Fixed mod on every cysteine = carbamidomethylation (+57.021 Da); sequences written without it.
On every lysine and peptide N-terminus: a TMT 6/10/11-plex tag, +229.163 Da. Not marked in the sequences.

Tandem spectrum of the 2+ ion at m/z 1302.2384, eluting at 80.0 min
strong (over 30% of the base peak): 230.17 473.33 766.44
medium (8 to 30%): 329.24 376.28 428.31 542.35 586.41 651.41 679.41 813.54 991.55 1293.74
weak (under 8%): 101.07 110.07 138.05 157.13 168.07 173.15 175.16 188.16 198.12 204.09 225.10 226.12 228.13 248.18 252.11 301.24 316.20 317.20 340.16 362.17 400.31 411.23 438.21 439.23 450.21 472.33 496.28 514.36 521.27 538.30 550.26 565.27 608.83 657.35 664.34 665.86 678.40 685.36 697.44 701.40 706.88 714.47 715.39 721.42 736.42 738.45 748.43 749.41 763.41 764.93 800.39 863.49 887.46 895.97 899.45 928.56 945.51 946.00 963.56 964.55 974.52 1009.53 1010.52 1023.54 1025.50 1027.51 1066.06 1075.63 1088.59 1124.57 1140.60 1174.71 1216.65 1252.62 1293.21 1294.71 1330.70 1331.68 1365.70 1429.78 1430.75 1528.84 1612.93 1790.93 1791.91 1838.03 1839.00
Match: VVNHSPQPQNVVFDVQIPK
Reliability: 0.99
Modified residues: only the fixed ones
Calculated monoisotopic mass: 2602.4637 Da
Mass error: -0.6 ppm
Intensity explained: 85%
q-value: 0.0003
From protein: Inter-alpha-trypsin inhibitor heavy chain 2 (ITIH2, A0AAA9RW75)
Residues: 167-185
Measured neutral mass: 2602.462 Da
Residues the ladder does not order: P8-Q9
Annotation:
  101.07 imm. Q
  110.07 imm. H
  198.12 internal-PQ-28
  225.10 internal-HS
  226.12 internal-PQ
  228.13 internal-VQ
  230.17 tag ion
  252.11 internal-NH
  301.24 a1
  329.24 b1
  340.16 internal-PQN
  362.17 internal-VFD
  376.28 y1
  400.31 a2
  428.31 b2
  438.21 internal-VNHS
  439.23 internal-PQNV
  450.21 internal-HSPQ
  473.33 y2
  514.36 a3
  538.30 internal-PQNVV
  542.35 b3
  565.27 internal-PQPQN
  586.41 y3
  608.83 b9(2+)
  651.41 a4
  657.35 b10-17(2+)
  664.34 internal-PQPQNV
  665.86 b10(2+)
  679.41 b4
  685.36 internal-PQNVVF
  697.44 y4-17
  706.88 b11-17(2+)
  714.47 y4
  715.39 b11(2+)
  738.45 a5
  748.43 b5-18
  749.41 b5-17
  764.93 b12(2+)
  766.44 b5
  813.54 y5
  863.49 b6
  887.46 b14-17(2+)
  895.97 b14(2+)
  928.56 y6
  945.51 b15(2+)
  963.56 a7
  974.52 b7-17
  991.55 b7
  1009.53 b16(2+)
  1075.63 y7
  1174.71 y8
  1216.65 b9
  1293.74 precursor-17(2+)
  1330.70 b10
  1429.78 b11
  1528.84 b12
  1612.93 y12
  1790.93 b14
  1838.03 y14

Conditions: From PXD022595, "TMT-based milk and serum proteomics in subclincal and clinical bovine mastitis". The biological source of the sample is Bos taurus. Sample details: material: serum. For digestion, trypsin was used. MS instrument: Q Exactive.